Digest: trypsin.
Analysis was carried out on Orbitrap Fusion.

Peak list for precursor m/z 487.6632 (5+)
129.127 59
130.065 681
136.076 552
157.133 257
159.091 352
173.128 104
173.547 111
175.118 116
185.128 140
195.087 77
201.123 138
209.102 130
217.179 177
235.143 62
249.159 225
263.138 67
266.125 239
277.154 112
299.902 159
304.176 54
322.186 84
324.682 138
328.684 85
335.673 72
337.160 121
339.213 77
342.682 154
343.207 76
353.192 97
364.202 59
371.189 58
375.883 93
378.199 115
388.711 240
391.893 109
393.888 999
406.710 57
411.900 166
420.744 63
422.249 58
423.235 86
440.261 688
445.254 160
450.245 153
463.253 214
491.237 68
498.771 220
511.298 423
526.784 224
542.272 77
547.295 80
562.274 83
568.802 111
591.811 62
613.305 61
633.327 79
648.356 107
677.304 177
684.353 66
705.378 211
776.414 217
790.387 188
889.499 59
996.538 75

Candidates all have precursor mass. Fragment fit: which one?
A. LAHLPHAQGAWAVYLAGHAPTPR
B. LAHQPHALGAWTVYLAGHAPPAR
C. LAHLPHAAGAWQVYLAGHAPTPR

Choose B, LAHQPHALGAWTVYLAGHAPPAR.

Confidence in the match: 0.99
Ions assigned: 175.12 -> y1 | 343.21 -> y3 | 440.26 -> y4 | 511.30 -> y5 | 648.36 -> y6 | 324.68 -> y6++ | 705.38 -> y7 | 353.19 -> y7++ | 776.41 -> y8 | 388.71 -> y8++ | 889.50 -> y9 | 445.25 -> y9++ | 526.78 -> y10++ | 185.13 -> b2 | 322.19 -> b3 | 450.25 -> b4 | 547.30 -> b5 | 684.35 -> b6 | 342.68 -> b6++ | 378.20 -> b7++ | 463.25 -> b9++ | 996.54 -> b10 | 498.77 -> b10++ | 591.81 -> b11++ | 422.25 -> y4-H2O | 423.24 -> y4-NH3 | 304.18 -> b3-H2O | 633.33 -> b12-H2O++ | 157.13 -> a2 | 173.13 -> internal-TV-CO | 195.09 -> internal-GH | 201.12 -> internal-TV | 209.10 -> internal-AH | 235.14 -> internal-VY-CO | 249.16 -> internal-YL-CO | 263.14 -> internal-VY | 266.13 -> internal-HQ | 277.15 -> internal-YL | 337.16 -> internal-AHQ | 136.08 -> imm. Y | 159.09 -> imm. W